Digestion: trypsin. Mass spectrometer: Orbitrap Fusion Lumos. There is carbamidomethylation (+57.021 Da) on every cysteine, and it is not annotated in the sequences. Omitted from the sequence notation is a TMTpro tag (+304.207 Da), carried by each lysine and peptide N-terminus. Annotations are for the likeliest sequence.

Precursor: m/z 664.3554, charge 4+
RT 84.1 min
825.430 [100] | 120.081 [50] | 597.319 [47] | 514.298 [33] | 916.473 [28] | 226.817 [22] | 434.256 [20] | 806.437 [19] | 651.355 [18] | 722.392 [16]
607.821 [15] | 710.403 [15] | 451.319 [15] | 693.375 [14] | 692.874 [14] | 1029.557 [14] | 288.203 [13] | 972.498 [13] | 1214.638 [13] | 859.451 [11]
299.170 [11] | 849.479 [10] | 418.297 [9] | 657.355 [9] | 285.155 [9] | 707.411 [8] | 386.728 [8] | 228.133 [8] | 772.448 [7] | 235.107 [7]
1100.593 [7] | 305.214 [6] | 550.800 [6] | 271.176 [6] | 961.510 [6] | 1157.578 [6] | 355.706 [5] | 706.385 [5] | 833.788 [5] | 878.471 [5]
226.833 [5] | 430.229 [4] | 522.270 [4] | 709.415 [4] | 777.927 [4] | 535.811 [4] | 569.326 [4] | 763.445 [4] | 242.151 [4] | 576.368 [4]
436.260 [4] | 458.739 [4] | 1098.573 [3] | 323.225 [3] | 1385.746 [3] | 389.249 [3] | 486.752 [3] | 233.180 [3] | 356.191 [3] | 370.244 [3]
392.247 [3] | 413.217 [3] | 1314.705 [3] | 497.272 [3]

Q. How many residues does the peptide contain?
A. Peptide length = 22 residues.

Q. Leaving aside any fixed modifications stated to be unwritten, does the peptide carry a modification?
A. No, none.

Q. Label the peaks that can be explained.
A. 288.203 = y2 | 514.298 = y4 | 651.355 = y5 | 722.392 = y6 | 859.451 = y7 | 430.229 = y7++ | 916.473 = y8 | 458.739 = y8++ | 1029.557 = y9 | 1100.593 = y10 | 550.800 = y10++ | 1214.638 = y11 | 607.821 = y11++ | 657.355 = y12++ | 692.874 = y13++ | 777.927 = y15++ | 806.437 = y16++ | 434.256 = b1 | 597.319 = b2 | 710.403 = b3 | 825.430 = b4 | 972.498 = b5 | 1157.578 = b8 | 271.176 = y2-NH3 | 497.272 = y4-NH3 | 569.326 = a2 | 228.133 = int(GGI) | 242.151 = int(GIA) | 285.155 = int(AVN) | 299.170 = int(NAL) | 356.191 = int(AVNA) | 120.081 = Imm-F | 305.214 = whole tag | 693.375 = y13++ M+1

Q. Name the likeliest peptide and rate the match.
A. EYIDFAGGIAVNALGHAHPELR 0.99